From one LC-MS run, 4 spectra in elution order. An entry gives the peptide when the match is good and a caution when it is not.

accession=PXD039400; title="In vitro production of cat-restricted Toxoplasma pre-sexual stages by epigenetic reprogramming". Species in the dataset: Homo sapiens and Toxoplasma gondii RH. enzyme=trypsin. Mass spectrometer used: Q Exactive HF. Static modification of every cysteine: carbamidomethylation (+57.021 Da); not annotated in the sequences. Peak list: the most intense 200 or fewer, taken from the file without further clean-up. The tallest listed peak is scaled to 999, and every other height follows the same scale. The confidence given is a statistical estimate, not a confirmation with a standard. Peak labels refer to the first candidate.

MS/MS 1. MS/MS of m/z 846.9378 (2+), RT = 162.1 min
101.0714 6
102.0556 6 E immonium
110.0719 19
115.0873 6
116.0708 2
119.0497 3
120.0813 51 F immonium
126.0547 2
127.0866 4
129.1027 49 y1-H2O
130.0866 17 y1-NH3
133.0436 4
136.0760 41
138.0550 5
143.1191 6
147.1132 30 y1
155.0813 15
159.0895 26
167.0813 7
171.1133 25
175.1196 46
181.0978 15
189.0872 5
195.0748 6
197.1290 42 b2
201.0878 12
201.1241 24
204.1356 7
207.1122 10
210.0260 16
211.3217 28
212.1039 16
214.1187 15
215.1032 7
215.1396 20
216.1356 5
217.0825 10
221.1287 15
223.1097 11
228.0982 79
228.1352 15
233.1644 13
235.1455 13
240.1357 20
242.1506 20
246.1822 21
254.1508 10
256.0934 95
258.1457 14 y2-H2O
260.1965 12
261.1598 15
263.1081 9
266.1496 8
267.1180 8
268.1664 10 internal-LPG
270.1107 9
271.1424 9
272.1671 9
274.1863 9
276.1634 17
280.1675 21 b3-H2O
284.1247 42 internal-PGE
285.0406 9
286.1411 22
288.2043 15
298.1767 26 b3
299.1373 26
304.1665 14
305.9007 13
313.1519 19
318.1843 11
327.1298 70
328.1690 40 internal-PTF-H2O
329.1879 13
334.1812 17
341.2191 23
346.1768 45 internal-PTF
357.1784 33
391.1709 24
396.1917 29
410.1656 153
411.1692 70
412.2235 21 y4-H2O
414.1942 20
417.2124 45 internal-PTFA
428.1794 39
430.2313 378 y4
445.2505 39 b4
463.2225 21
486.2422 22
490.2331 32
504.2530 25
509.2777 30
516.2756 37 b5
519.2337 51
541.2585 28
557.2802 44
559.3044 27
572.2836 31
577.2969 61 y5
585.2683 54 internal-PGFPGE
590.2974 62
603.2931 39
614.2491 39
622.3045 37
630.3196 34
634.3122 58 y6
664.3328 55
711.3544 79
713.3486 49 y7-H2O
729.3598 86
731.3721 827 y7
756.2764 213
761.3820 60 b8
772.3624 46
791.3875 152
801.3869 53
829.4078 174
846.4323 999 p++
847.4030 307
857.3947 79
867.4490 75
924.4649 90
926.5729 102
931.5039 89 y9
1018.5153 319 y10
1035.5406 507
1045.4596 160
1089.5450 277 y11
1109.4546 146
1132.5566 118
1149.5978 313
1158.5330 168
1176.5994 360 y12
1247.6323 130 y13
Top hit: VPTFASASSLPGFPGEK picked at isotope +1
How sure: very strong
Other candidates: none

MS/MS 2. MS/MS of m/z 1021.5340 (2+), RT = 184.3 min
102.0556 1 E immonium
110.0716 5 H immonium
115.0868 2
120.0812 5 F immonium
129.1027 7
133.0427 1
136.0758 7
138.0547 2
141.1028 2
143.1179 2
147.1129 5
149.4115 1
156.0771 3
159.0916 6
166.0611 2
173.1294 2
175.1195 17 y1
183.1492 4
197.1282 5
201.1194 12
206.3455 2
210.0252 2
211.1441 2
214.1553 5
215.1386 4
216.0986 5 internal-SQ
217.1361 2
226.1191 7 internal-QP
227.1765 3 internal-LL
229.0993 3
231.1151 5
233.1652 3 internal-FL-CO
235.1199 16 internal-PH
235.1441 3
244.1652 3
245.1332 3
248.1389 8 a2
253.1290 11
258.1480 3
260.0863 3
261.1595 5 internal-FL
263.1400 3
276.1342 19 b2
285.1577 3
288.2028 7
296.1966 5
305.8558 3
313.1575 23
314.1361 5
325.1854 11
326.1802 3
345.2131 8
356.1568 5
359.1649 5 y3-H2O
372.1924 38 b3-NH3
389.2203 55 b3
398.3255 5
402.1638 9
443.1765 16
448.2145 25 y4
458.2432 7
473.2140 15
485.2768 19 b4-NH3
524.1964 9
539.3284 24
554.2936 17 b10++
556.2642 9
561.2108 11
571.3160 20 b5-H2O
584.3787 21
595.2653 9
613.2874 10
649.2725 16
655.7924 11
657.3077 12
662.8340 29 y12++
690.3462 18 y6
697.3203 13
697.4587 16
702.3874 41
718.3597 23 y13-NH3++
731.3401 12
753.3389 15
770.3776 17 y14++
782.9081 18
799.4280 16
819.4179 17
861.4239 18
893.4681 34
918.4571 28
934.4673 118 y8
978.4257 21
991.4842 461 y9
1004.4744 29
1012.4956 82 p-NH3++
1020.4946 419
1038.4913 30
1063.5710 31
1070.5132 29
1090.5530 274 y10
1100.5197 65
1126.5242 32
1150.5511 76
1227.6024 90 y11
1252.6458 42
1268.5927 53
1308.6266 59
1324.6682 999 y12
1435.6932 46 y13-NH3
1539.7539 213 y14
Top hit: QFLLSQPHVGPFLEASDR picked at isotope +1
How sure: very strong
Other candidates: none

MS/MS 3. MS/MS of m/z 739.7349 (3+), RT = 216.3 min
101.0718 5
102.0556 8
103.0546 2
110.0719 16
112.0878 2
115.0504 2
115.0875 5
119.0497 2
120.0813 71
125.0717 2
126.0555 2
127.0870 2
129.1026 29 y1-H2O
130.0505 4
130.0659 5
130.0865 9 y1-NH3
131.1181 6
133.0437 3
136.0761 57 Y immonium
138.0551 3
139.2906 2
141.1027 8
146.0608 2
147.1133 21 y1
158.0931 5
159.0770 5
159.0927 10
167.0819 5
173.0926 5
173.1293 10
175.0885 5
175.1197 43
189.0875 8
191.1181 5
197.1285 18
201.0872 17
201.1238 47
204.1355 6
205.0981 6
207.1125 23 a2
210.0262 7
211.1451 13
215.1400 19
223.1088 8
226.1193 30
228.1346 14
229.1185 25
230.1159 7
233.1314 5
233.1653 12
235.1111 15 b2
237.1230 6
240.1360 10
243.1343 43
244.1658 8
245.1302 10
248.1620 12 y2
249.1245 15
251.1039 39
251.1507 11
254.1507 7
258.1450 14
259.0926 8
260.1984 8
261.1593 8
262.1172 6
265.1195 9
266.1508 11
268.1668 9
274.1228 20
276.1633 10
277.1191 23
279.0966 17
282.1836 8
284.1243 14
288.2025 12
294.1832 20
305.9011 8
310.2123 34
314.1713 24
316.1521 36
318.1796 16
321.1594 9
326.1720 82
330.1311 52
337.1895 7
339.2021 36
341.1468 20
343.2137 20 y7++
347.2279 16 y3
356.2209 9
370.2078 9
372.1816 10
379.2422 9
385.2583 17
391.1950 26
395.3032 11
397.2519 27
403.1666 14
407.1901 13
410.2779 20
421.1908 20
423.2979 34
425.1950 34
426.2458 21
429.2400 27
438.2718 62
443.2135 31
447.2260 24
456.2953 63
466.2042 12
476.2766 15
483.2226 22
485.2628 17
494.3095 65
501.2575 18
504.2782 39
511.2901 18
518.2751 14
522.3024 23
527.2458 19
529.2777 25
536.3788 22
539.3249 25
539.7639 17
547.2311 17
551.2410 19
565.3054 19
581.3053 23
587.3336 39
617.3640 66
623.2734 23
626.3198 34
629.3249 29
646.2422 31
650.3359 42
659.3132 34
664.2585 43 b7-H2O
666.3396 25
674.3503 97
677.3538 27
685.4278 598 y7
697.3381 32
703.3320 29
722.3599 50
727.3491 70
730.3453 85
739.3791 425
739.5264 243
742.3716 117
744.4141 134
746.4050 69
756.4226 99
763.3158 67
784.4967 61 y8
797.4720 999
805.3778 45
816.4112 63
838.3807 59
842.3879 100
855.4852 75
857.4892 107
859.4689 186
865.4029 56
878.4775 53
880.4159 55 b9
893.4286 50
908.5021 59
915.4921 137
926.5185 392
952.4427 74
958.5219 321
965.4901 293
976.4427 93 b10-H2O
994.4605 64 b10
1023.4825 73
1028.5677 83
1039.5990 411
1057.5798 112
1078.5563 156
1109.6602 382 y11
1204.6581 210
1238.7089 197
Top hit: AYTSDGSVVNIPDIVPGAIVTK picked at isotope +1
How sure: weak
Other candidates: none

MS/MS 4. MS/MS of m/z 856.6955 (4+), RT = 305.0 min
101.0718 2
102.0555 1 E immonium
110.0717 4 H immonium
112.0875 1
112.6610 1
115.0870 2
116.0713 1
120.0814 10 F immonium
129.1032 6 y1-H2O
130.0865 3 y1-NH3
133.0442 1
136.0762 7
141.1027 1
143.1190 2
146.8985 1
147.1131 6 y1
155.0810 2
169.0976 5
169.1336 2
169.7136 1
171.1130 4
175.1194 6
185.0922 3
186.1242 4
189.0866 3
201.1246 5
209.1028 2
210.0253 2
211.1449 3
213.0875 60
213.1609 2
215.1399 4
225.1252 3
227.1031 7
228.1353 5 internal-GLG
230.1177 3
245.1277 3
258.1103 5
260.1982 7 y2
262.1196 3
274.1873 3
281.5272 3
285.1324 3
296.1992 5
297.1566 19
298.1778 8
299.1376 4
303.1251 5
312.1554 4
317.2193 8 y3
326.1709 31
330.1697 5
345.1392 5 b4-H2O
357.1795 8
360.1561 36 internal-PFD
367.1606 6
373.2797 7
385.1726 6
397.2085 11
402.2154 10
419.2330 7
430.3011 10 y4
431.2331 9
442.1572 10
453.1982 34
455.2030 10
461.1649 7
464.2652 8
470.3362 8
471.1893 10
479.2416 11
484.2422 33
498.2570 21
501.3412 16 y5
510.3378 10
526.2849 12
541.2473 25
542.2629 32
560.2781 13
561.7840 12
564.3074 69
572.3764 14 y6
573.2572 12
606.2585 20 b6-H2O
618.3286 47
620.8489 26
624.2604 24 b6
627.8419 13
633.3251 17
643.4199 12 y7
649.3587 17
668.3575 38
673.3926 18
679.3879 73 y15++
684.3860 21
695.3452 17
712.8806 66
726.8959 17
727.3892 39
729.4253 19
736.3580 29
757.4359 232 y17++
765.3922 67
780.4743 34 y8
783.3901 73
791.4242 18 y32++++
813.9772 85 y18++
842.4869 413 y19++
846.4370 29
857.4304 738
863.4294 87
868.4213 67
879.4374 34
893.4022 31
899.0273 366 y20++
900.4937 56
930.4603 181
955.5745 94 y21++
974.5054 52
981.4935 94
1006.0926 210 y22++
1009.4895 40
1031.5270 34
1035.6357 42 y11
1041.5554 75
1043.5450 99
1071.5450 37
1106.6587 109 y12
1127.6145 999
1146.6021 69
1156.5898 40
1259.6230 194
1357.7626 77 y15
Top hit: SSSTNFSDEPFDVTIIGLGVGGHAAALHAAALGLK
How sure: strong
Other candidates: none